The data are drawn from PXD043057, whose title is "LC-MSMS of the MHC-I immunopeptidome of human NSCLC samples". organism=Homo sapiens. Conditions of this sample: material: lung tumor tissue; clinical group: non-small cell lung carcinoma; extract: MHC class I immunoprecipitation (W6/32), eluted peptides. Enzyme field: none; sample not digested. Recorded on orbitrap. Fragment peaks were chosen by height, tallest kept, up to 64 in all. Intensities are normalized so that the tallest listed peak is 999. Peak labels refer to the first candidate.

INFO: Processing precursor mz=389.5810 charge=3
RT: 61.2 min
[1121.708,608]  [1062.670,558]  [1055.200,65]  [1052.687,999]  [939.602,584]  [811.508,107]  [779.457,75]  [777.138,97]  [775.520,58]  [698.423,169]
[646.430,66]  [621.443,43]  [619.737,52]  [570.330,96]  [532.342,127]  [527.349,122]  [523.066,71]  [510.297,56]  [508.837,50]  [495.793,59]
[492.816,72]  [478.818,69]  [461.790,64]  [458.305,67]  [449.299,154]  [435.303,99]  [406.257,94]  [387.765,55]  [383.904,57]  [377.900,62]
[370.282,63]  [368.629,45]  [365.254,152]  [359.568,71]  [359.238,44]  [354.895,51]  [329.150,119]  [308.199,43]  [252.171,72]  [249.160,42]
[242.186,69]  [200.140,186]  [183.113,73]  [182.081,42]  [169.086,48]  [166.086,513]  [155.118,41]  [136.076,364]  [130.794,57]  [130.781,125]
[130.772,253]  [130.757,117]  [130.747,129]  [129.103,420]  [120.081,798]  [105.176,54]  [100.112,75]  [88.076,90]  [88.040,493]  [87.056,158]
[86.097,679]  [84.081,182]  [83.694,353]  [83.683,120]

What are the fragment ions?
84.081 imm(K-NH3); 86.097 imm(L/I); 87.056 a1; 120.081 imm(F); 136.076 imm(Y); 166.086 y1; 200.140 a2; 242.186 int(LK); 329.150 y2; 370.282 int(KLK); 383.904 prec-NH3^3+; 406.257 y6^2+; 461.790 y7-NH3^2+; 492.816 b8-NH3^2+; 570.330 y4; 698.423 y5; 811.508 y6; 939.602 y7; 1052.687 y8

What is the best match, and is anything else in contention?
NLKLKKIYF (prob. 99%)

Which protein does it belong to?
NADPH oxidase 2 (CYBB, P04839), residues 433 to 441.